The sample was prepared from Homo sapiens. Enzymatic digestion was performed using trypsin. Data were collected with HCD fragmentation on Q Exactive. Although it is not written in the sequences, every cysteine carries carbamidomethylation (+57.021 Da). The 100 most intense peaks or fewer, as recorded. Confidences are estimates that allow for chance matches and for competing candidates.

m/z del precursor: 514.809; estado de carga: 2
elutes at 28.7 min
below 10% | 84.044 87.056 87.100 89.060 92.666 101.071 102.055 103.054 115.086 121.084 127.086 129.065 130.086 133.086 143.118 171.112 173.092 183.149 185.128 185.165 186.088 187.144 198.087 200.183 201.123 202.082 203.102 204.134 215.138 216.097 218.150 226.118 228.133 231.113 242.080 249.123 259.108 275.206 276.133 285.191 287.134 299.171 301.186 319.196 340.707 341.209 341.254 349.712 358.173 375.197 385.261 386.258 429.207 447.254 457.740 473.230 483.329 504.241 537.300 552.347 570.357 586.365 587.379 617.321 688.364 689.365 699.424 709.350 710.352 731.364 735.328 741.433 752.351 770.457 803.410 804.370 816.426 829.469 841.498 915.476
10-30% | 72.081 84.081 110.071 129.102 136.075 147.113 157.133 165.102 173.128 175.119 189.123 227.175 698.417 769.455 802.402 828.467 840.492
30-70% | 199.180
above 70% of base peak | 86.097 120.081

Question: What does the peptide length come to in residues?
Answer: Residue count: 11.

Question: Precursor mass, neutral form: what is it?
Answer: 1027.603 Da, found by subtracting 1.00728 from the m/z and multiplying the difference by 2.

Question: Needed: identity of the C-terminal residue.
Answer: G, that is, glycine.

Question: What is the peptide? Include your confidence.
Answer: KLVAASQAALG
Confidence: very high
Lower-ranked matches: nothing close

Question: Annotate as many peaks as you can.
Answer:
189.123 → y2
617.321 → y7
688.364 → y8
341.254 → b3
483.329 → b5
570.357 → b6
698.417 → b7
349.712 → b7^2
769.455 → b8
840.492 → b9
171.112 → y2-H2O
552.347 → b6-H2O
340.707 → b7-H2O^2
287.134 → internal-ASQ
358.173 → internal-AASQ
72.081 → imm V
84.044 → imm Q-NH3
84.081 → imm K-NH3
86.097 → imm L/I
101.071 → imm Q
87.100 → imm L/I 13C
341.209 → b7-H2O^2 13C
689.365 → y8 13C
699.424 → b7 13C
770.457 → b8 13C
841.498 → b9 13C

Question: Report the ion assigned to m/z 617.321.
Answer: The signal at m/z 617.321 corresponds to y7, namely the last 7 residues (ASQAALG), charge 1+.

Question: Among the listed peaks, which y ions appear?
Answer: y2, y7 and y8.

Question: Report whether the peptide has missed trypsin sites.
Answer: 1 missed: after K1.

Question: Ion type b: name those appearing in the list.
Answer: b3, b5, b6, b7, b8 and b9.